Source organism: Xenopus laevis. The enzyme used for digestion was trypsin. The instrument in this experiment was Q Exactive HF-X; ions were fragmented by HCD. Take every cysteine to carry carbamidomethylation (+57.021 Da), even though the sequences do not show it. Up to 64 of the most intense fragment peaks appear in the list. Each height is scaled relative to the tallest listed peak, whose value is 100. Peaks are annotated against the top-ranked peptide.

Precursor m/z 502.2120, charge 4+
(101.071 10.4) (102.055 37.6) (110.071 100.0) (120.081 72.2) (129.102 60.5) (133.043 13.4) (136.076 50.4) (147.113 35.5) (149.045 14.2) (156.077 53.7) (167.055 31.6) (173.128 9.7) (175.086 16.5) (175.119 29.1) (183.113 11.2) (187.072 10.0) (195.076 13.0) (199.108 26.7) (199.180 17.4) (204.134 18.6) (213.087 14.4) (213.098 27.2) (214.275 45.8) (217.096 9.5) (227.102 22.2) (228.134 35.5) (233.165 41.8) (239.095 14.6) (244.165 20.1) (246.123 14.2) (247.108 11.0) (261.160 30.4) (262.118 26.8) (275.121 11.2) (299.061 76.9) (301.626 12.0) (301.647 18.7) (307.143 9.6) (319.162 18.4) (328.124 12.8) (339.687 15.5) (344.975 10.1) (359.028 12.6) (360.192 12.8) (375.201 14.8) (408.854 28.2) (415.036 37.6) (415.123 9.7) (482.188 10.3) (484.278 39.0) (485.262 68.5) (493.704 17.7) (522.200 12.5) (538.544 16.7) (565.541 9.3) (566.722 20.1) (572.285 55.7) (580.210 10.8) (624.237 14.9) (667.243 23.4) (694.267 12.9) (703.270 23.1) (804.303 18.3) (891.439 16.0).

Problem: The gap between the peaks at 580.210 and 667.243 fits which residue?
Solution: The step is 87.033; serine (S) has residue mass 87.032 and matches it.

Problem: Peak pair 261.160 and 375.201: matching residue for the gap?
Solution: The residue matching the gap of 114.041 is asparagine (N), residue mass 114.043.

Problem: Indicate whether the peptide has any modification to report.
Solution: Nope.

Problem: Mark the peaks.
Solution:
ion	m/z
y1 +H	156.08
y2 +G	213.10
y3 +D	328.12
y5 +HD	580.21
y6 +S	667.24
y7 +H	804.30
y10++ +AEQ	566.72
y11++ +D	624.24
y13++ +GT	703.27
b2 +IF	261.16
b3 +N	375.20
y9-H2O++	522.20
y13-H2O++	694.27
a2	233.17
Q immonium	101.07
E immonium	102.06
H immonium	110.07
F immonium	120.08

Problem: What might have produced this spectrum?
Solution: IFNPEGTDAEQHSHDDGH 99%